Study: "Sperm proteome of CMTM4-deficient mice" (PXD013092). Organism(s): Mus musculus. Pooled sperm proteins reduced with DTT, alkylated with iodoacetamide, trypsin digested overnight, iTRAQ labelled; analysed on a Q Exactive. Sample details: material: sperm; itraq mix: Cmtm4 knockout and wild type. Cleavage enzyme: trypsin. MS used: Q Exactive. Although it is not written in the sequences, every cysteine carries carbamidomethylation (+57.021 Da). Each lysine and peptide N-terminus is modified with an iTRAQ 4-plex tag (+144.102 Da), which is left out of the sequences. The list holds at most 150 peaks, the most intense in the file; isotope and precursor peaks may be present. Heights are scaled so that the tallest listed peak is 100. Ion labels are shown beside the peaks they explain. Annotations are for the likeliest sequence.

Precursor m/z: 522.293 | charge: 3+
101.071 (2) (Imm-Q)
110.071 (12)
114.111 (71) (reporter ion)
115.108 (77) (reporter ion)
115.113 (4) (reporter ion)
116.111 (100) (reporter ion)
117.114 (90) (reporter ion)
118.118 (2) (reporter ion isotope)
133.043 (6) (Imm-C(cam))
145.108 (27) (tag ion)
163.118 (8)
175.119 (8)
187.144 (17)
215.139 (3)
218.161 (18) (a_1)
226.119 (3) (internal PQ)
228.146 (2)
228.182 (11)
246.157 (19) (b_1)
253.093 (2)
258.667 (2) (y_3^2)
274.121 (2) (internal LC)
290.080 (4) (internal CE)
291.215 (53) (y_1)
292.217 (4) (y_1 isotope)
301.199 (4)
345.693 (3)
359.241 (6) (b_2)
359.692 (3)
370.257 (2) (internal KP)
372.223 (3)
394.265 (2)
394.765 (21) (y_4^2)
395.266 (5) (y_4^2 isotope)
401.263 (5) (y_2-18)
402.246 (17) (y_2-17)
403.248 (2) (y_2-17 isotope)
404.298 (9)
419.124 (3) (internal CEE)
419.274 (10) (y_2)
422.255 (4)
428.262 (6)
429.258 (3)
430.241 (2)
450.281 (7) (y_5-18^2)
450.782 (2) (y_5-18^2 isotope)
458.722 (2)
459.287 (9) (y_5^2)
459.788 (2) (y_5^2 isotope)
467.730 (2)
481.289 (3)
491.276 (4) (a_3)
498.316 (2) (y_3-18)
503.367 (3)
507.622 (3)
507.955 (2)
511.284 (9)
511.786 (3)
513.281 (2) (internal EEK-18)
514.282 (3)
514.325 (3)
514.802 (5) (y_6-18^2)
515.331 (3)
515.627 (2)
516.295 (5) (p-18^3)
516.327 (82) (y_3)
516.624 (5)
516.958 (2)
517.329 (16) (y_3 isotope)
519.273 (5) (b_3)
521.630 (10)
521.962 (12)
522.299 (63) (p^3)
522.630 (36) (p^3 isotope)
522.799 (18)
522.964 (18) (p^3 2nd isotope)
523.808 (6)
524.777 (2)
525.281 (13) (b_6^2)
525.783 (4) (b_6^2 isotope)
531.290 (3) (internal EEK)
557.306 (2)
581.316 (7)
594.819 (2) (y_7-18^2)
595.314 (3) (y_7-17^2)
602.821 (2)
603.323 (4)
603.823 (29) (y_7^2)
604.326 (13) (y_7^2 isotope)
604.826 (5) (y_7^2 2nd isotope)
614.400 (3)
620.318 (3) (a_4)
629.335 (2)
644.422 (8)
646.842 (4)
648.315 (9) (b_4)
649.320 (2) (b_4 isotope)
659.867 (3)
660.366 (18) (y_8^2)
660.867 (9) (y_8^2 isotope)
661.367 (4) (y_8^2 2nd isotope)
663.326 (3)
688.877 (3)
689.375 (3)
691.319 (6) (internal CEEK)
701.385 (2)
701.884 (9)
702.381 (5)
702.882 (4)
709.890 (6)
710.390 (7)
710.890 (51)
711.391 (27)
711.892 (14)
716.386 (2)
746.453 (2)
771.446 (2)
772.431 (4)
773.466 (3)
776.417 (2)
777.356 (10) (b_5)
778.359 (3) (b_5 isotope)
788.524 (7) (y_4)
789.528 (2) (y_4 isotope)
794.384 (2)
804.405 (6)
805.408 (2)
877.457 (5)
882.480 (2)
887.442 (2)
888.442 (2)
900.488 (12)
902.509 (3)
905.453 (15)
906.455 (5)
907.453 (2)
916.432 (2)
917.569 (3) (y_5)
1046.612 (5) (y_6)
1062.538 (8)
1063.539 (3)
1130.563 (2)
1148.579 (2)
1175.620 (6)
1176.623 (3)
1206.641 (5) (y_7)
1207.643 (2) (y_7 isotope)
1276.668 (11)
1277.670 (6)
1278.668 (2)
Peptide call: TLCEEKPQK [0.99]
Bonds covered: 8 of 8